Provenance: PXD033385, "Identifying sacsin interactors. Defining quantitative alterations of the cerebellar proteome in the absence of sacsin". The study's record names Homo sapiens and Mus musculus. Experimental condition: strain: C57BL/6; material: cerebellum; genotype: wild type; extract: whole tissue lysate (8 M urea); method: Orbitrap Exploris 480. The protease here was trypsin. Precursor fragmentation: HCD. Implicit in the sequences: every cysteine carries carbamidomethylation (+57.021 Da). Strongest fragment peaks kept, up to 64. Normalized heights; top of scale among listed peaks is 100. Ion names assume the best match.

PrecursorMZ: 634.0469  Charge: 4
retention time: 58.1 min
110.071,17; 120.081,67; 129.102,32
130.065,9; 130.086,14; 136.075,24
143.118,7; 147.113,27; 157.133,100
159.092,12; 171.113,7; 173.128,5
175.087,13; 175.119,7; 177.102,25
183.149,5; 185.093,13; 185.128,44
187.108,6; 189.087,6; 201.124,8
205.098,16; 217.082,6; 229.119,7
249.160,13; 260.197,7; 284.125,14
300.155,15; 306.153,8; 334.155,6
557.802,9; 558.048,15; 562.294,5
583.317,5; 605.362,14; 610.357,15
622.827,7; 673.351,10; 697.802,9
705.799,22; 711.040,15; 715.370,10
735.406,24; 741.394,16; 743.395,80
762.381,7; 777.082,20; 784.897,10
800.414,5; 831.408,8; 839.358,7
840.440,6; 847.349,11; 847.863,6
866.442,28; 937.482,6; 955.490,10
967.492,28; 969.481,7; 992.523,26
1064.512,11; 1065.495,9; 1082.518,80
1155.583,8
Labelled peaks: immonium F 120.081, y1-H2O 129.102, y1 147.113, b11^2+ 705.799, immonium H 110.071, y6 741.394, y5 610.357, y1-NH3 130.086, int DPA 284.125, immonium W 159.092, b14^2+ 847.349, y8 955.490, y14^2+ 762.381, y8-H2O 937.482, b2 334.155, y10^2+ 562.294
Top hit: FWAHEHW[Oxidation]GLDDPADVMTFSKK
Confidence: 0.45
Close rivals: FWAH[Oxidation]EHWGLDDPADVMTFSKK, 0.20; FWAHEH[Oxidation]WGLDDPADVMTFSKK, 0.20
Positional isomers that this scan does not fully resolve.
Precursor neutral mass: 2532.158 Da